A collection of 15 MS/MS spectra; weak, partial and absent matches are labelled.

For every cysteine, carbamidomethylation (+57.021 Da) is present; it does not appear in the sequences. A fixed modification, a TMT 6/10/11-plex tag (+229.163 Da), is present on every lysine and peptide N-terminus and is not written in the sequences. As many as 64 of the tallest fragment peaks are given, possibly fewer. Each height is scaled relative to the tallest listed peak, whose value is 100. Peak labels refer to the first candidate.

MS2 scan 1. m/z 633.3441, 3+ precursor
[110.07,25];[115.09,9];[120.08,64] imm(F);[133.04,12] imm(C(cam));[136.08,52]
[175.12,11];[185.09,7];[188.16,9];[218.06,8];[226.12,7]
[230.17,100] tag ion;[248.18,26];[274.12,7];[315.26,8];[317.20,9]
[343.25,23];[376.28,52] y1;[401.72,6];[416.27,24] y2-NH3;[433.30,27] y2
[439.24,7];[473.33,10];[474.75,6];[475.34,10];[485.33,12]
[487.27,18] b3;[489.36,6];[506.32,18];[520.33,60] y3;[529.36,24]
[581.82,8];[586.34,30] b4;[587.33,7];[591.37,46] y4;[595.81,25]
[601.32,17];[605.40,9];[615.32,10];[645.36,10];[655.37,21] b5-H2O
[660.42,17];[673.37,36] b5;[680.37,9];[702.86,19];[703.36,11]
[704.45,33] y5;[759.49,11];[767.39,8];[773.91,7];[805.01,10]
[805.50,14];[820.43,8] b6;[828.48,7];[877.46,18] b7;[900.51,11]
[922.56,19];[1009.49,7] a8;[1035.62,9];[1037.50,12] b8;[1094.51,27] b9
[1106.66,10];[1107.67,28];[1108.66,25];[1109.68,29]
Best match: GAEVSFGCGVLASGK isolated at M+1 [90%]
Matched intensity: 49%
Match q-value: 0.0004
Neutral mass: 1897.010 Da (M+1 peak)

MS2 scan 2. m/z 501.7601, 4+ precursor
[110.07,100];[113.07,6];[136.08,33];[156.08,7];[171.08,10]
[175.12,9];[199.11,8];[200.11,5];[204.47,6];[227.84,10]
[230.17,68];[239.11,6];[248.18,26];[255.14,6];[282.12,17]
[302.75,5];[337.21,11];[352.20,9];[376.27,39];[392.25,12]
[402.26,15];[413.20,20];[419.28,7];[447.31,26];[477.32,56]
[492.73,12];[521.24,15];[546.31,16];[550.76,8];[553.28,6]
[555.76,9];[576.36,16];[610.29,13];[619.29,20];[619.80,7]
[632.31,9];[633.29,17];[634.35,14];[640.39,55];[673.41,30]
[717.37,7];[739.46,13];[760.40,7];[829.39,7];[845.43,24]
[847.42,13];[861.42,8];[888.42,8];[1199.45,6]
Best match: no peptide assigned
Neutral mass: 2003.011 Da

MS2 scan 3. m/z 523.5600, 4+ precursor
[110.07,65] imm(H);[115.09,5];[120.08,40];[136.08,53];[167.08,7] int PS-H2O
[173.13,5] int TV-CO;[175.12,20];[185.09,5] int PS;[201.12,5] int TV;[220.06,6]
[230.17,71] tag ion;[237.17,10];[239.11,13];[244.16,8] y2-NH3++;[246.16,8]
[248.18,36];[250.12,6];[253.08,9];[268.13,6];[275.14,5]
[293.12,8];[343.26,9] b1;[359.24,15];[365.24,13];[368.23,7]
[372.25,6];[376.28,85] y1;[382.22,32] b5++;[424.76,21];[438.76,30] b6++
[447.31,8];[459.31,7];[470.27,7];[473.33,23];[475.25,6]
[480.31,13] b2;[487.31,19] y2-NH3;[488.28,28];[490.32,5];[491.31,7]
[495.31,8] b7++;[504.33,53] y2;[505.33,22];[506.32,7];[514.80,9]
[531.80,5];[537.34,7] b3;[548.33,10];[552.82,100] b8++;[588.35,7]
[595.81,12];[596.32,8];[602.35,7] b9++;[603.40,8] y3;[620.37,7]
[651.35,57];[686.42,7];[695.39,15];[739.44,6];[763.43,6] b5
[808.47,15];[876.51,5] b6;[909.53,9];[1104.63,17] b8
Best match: LHGPEILDVPSTVQK [99%]
Precursor error: -1.5 ppm
Matched intensity: 50%
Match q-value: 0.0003
Neutral mass: 2090.211 Da

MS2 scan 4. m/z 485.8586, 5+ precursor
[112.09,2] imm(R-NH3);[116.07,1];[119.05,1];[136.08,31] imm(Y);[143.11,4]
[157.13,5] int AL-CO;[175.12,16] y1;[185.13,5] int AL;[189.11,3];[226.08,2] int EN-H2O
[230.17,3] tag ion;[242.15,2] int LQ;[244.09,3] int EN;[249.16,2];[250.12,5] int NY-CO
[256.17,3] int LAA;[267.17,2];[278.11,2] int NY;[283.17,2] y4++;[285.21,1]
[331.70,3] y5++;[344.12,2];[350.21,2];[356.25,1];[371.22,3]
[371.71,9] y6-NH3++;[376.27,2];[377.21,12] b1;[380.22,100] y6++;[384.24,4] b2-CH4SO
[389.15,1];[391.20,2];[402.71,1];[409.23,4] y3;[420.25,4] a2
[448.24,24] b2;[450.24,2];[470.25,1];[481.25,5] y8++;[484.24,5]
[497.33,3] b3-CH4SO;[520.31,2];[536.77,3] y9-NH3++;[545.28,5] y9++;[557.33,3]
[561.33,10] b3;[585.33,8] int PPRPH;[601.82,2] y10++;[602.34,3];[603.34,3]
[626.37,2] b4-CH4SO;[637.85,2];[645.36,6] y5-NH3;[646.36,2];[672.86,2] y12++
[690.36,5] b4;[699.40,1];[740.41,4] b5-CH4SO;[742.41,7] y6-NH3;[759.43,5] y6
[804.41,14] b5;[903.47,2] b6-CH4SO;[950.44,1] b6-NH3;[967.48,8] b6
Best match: M(ox)ALENYLAALQSDPPRPHR isolated at M+1 [99%]
Matched intensity: 86%
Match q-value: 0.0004
Neutral mass: 2424.257 Da (M+1 peak)

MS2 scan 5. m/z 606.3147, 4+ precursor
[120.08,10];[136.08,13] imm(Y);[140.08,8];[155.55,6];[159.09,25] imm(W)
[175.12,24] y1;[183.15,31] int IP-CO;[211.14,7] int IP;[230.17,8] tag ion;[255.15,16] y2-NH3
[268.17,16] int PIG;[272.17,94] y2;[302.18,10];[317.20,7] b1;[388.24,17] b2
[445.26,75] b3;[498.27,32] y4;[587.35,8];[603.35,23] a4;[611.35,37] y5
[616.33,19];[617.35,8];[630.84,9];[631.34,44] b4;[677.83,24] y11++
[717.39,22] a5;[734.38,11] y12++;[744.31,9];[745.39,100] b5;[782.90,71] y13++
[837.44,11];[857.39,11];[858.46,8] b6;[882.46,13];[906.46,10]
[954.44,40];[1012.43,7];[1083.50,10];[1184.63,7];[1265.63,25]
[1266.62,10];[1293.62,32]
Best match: SAGWNIPIGLLYCDLPEPR, carrying a sodium ion in place of a proton (+21.982 Da) at an undetermined site [90%]
Neutral mass: 2421.230 Da

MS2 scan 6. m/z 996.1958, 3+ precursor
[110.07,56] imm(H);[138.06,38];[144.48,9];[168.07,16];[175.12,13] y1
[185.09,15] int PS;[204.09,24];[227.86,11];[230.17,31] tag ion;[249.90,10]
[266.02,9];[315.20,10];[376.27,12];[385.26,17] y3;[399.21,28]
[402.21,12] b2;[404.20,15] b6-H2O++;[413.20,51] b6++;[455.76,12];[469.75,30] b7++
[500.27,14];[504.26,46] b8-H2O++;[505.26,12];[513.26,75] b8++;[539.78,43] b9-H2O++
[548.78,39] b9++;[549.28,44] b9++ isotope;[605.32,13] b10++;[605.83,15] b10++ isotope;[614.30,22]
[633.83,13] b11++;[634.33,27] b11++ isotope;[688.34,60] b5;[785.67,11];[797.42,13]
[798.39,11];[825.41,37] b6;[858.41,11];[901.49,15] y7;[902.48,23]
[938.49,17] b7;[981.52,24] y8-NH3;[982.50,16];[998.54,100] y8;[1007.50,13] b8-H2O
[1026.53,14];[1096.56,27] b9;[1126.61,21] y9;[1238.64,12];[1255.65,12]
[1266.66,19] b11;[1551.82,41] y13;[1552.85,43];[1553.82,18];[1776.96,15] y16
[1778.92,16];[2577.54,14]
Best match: GDQGTHLSALGPAPSLQQPPYQQPLR isolated at M+1 [99%]
Matched intensity: 68%
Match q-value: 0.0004
Neutral mass: 2985.566 Da (M+1 peak)

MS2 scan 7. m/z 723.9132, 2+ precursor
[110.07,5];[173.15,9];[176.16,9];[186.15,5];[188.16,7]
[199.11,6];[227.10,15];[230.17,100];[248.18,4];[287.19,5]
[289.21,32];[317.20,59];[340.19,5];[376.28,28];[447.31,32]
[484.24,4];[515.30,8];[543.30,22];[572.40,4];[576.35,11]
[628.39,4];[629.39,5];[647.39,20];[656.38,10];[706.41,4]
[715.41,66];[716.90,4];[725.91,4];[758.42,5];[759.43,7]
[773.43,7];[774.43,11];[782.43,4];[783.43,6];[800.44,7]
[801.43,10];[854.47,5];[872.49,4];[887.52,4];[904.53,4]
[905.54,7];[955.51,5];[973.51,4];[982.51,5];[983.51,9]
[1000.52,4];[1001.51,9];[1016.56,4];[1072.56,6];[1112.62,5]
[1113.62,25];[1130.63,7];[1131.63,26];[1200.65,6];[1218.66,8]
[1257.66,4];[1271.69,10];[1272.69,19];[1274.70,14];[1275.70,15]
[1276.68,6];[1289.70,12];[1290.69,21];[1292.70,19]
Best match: unidentified
Neutral mass: 1445.812 Da

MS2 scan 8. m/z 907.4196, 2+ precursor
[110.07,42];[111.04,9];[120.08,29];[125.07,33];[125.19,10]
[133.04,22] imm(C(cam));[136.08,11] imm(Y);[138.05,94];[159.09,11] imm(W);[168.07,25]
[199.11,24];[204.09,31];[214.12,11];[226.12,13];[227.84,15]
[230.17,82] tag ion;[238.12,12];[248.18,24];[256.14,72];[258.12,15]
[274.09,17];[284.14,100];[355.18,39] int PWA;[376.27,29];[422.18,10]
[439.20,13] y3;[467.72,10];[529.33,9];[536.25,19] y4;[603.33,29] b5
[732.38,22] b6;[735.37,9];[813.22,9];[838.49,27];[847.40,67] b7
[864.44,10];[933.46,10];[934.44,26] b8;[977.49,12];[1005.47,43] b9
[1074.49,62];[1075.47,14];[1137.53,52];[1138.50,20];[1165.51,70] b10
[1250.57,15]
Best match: SGAGTEDSACIPWAY [99%]
Precursor error: +3.0 ppm
Matched intensity: 34%
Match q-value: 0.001
Neutral mass: 1812.825 Da

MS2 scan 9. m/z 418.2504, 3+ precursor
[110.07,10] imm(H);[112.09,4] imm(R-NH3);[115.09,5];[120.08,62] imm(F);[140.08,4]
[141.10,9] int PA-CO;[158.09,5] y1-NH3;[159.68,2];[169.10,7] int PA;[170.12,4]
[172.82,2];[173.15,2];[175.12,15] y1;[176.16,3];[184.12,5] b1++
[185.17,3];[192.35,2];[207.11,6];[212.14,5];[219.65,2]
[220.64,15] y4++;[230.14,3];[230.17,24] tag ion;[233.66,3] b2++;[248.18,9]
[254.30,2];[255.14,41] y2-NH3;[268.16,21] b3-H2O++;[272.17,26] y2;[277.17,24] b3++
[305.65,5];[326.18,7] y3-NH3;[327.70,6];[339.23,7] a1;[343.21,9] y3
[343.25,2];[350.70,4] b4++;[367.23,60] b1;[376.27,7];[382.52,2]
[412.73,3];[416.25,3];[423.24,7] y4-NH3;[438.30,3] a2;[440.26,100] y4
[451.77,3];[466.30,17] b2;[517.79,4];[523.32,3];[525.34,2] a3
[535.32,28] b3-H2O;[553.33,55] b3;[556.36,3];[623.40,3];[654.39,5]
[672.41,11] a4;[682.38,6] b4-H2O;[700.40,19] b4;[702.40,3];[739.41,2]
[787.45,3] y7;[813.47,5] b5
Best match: HVSFLPAPR [99%]
Precursor error: +0.2 ppm
Matched intensity: 85%
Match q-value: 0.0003
Neutral mass: 1251.729 Da

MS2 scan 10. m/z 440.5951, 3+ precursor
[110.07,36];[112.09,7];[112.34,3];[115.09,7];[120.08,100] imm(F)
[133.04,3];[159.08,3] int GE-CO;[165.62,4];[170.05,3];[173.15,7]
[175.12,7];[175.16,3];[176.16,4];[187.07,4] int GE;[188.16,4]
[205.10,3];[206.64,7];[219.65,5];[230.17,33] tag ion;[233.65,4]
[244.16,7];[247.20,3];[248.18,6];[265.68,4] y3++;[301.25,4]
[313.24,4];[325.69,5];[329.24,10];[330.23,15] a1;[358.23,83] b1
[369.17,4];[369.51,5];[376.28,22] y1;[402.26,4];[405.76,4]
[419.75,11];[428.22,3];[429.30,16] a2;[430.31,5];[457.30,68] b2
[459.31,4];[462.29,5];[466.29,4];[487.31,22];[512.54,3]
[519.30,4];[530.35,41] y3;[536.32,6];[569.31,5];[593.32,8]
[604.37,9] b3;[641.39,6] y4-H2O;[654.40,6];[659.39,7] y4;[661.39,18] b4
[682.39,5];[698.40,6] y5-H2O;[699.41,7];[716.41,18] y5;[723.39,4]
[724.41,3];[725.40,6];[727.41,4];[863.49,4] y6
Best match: QVFGEAT(-h2o)K [85%]; or something else [15%]
Precursor error: -1.2 ppm
Matched intensity: 62%
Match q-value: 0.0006
Neutral mass: 1318.763 Da

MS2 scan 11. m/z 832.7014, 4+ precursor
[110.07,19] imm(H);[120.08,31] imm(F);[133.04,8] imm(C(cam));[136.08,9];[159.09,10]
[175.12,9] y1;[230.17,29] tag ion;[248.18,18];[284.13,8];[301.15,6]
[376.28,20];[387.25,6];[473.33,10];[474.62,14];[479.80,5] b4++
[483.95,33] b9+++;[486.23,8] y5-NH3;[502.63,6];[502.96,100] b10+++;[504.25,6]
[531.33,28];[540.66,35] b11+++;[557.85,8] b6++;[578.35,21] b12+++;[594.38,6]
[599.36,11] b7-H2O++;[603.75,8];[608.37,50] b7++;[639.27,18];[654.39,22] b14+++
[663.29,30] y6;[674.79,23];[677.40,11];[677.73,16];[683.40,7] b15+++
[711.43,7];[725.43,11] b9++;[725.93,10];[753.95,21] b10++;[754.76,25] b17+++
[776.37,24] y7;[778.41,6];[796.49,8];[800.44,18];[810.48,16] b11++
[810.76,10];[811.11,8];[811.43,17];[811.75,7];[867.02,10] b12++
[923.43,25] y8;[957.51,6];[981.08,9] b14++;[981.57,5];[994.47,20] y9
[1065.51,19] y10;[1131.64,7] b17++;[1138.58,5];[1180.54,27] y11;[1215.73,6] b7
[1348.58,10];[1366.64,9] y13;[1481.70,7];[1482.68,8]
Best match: LEKEVGTPHGIILDSVDAAFICPGSSR isolated at M+1 [99%]
Matched intensity: 65%
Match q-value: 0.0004
Neutral mass: 3326.776 Da (M+1 peak)

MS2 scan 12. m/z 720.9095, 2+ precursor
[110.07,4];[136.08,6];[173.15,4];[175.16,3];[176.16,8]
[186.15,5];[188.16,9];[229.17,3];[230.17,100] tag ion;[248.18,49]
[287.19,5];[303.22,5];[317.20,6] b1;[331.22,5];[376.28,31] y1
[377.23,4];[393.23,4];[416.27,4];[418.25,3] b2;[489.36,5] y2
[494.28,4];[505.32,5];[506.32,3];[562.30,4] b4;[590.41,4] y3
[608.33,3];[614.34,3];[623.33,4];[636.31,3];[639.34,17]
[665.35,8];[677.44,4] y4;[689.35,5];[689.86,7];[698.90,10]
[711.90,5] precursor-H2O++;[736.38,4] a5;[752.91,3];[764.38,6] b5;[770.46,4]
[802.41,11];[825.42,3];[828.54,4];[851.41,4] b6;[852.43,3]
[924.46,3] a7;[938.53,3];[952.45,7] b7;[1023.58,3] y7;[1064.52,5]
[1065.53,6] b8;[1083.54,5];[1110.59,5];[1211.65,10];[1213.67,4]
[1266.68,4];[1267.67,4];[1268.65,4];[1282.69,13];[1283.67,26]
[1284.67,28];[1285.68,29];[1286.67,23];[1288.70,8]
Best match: STGSW(ox)STLK [40%]; or something else [60%]
Neutral mass: 1439.804 Da

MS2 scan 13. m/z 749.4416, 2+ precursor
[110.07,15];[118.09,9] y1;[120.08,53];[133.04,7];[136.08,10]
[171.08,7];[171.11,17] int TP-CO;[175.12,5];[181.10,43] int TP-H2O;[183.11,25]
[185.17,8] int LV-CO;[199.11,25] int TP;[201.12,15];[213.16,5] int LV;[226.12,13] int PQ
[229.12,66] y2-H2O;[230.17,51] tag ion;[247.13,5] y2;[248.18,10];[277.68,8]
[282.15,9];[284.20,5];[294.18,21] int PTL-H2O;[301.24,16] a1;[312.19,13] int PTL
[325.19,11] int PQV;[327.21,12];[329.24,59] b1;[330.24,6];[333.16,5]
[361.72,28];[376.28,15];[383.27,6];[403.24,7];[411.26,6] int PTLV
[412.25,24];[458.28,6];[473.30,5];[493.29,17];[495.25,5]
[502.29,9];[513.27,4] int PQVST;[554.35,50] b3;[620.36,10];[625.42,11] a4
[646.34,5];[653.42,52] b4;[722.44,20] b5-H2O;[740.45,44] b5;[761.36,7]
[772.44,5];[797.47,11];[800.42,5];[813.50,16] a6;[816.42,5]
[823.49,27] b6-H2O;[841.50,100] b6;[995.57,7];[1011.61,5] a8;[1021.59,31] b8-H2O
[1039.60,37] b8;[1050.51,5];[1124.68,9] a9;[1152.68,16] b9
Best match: VPQVSTPTLVEV [99%]
Precursor error: +2.2 ppm
Matched intensity: 68%
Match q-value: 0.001
Neutral mass: 1496.869 Da

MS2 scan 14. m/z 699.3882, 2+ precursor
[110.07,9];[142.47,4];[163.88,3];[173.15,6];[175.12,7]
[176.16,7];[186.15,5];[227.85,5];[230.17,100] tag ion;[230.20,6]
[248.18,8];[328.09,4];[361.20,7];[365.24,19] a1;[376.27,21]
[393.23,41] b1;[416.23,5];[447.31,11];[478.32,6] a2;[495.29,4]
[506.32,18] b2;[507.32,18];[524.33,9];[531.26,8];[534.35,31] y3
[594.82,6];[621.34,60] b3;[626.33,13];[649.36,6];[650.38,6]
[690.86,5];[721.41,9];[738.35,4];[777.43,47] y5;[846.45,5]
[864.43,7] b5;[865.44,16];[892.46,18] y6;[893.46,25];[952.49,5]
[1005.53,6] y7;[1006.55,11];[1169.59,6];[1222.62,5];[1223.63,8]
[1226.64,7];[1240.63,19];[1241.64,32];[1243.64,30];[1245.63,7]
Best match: YLDENGKT [90%]
Precursor error: +1.0 ppm
Matched intensity: 49%
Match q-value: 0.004
Neutral mass: 1396.762 Da

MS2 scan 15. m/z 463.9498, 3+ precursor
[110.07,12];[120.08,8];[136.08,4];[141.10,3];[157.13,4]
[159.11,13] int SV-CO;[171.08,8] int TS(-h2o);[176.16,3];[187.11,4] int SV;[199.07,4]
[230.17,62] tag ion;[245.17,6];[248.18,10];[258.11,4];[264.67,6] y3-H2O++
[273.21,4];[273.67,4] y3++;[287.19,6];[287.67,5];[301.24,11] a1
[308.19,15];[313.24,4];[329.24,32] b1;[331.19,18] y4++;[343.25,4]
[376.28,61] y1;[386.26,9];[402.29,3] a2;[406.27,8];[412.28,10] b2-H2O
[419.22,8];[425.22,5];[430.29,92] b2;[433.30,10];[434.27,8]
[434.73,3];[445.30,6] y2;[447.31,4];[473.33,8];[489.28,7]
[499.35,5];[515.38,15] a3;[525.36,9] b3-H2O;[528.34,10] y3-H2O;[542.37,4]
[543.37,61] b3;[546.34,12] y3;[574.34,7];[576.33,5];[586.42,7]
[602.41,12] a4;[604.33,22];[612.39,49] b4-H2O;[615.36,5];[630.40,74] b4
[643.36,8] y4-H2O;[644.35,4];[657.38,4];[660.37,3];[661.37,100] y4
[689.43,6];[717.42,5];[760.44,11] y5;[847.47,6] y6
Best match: VTISVDTS(-h2o)K [70%]; or VTISVDT(-h2o)SK [20%]
The peaks do not settle the modification site.
Neutral mass: 1388.828 Da

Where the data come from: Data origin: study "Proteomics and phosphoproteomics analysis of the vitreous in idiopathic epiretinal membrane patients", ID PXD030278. The sample was sourced from Homo sapiens. Vitreous lysed with protease and phosphatase inhibitors, acetone-precipitated, trypsin-digested, TMT-labelled, high-pH RP fractionated into 9 fractions, IMAC phosphopeptide enrichment; nanoLC-MS/MS on Orbitrap Exploris 480 with FAIMS, DDA HCD. The peptides result from digestion with trypsin. Peptides were fragmented with HCD and the spectra were recorded on Orbitrap Exploris 480.